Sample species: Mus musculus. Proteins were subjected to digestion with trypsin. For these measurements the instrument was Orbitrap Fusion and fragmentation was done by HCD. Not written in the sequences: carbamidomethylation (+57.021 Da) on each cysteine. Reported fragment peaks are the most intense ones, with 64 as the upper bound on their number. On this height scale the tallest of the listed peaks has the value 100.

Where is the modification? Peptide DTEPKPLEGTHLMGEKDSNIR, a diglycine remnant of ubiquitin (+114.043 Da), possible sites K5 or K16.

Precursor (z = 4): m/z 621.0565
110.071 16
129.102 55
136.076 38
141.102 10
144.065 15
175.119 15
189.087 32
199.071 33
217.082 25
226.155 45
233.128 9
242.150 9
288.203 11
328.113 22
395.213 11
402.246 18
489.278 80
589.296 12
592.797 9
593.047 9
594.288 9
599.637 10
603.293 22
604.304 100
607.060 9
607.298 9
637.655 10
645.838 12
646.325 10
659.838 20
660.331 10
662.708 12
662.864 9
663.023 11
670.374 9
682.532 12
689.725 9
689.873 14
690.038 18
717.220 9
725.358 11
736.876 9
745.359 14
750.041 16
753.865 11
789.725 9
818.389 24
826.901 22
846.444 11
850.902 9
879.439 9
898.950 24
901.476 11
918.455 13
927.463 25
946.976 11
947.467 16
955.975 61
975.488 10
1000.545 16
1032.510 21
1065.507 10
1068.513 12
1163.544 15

The site of modification is K16; the peptide is DTEPKPLEGTHLMGEK(+114.04)DSNIR. The ions b11^2+ at 603.293, b15^2+ at 818.389 and y16^2+ at 955.975 fit K16 and not K5.

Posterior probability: 99%
Labelled peaks: 110.071 imm H; 175.119 y1; 189.087 a2; 199.071 b2-H2O; 217.082 b2; 226.155 int(PK); 288.203 y2; 328.113 b3-H2O; 402.246 y3; 489.278 y4; 594.288 b11-H2O^2+; 603.293 b11^2+; 604.304 y5; 637.655 y16^3+; 659.838 b12^2+; 725.358 b13^2+; 745.359 b14-NH3^2+; 753.865 b14^2+; 818.389 b15^2+; 846.444 y6; 850.902 y14^2+; 946.976 y16-H2O^2+; 947.467 y16-NH3^2+; 955.975 y16^2+; 975.488 y7; 1032.510 y8; 1068.513 b10; 1163.544 y9